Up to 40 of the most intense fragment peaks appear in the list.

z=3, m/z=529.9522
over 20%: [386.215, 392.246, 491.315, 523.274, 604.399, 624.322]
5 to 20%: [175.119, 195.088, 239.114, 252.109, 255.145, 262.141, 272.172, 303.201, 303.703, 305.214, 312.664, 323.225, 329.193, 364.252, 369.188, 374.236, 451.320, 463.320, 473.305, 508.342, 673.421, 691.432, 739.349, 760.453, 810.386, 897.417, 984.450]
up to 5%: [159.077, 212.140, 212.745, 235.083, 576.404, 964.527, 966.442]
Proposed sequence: [+304.2071]-SVISSADTHGGPR
Confidence in the match: firm
Modified residues: a TMTpro tag on the N-terminus; Share of listed intensity explained: 92%; Bonds covered: 12 of 12; Precursor neutral mass: 1586.835 Da; Residues whose order the peaks leave open: none
Identified fragments: [(175.119, "y1+"), (272.172, "y2+"), (329.193, "y3+"), (386.215, "y4+"), (523.274, "y5+"), (262.141, "y5++"), (624.322, "y6+"), (312.664, "y6++"), (739.349, "y7+"), (810.386, "y8+"), (897.417, "y9+"), (984.450, "y10+"), (392.246, "b1+"), (491.315, "b2+"), (604.399, "b3+"), (691.432, "b4+"), (964.527, "b7+"), (255.145, "y2-NH3+"), (369.188, "y4-NH3+"), (966.442, "y10-H2O+"), (473.305, "b2-H2O+"), (673.421, "b4-H2O+"), (760.453, "b5-H2O+"), (364.252, "a1+"), (463.320, "a2+"), (576.404, "a3+"), (159.077, "SA internal"), (195.088, "HG internal"), (239.114, "TH internal"), (252.109, "HGG internal"), (305.214, "whole tag")]

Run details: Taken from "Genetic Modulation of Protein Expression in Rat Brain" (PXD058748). The sample was obtained from Rattus norvegicus. Recorded for this sample: material: whole brain. Digestion protease: trypsin. The spectra come from Orbitrap Fusion, and fragmentation was by HCD.